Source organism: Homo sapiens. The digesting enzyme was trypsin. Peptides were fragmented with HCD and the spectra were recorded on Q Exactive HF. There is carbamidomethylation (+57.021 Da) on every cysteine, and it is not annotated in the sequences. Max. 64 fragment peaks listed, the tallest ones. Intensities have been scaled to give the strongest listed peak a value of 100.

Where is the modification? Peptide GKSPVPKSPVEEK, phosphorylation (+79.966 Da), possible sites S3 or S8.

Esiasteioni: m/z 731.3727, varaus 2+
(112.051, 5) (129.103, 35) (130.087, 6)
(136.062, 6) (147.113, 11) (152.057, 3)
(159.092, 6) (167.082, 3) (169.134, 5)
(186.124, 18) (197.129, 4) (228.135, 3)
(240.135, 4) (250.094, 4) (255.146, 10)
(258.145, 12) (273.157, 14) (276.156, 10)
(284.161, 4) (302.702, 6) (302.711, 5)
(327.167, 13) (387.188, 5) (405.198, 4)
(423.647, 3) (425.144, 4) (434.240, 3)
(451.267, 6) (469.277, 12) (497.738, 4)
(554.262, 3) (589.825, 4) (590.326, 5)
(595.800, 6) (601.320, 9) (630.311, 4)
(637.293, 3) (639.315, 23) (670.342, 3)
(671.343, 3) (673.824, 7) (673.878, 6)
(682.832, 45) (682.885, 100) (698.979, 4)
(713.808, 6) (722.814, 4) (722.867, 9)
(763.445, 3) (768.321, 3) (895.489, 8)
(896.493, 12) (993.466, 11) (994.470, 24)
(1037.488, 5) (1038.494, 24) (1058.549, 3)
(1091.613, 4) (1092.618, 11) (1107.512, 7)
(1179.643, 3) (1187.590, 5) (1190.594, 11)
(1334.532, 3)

The modification is located at S8, i.e. GKSPVPKS(+79.97)PVEEK. Agreement with b3 at 273.157, b5 at 469.277 and y8 at 993.466 is found for S8 but not for S3.

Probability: 99%
Marked peaks: 129.103 = y1-H2O; 130.087 = y1-NH3; 147.113 = y1; 186.124 = b2; 255.146 = b3-H2O; 258.145 = y2-H2O; 273.157 = b3; 276.156 = y2; 284.161 = internal-SPV; 387.188 = y3-H2O; 405.198 = y3; 451.267 = b5-H2O; 469.277 = b5; 589.825 = y11-H3PO4++; 590.326 = y11-H3PO4++ iso1; 601.320 = y5; 670.342 = y6-H3PO4; 763.445 = b8-H3PO4; 768.321 = y6; 895.489 = y8-H3PO4; 993.466 = y8; 1091.613 = y10-H3PO4